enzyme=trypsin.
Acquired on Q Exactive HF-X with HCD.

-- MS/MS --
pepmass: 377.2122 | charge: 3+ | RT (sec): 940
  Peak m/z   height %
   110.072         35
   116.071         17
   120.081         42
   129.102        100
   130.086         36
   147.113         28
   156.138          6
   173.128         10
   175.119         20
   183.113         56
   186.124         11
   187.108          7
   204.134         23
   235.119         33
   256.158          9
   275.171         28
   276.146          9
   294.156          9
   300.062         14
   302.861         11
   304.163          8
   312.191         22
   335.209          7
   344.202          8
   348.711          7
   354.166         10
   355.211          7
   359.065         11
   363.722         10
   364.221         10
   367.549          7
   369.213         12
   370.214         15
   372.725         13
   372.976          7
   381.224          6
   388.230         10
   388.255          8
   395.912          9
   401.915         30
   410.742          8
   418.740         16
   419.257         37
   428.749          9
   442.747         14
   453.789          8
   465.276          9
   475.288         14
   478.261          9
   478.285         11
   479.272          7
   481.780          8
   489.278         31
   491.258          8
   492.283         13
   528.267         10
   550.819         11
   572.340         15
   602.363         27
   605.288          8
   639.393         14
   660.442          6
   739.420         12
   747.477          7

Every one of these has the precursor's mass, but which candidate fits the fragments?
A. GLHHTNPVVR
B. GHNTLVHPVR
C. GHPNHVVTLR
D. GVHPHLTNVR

D (GVHPHLTNVR). Match counts for b and y ions: 2 for A, 3 for B, 2 for C and 10 for D.

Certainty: firm
Annotation: {"imm H": 110.072, "a2": 129.102, "y1": 175.119, "b3-H2O": 276.146, "b3": 294.156, "y6^2": 370.214, "y3": 388.230, "y7^2": 418.740, "b9^2": 478.261, "y4": 489.278, "b5": 528.267, "y5": 602.363, "y6": 739.420}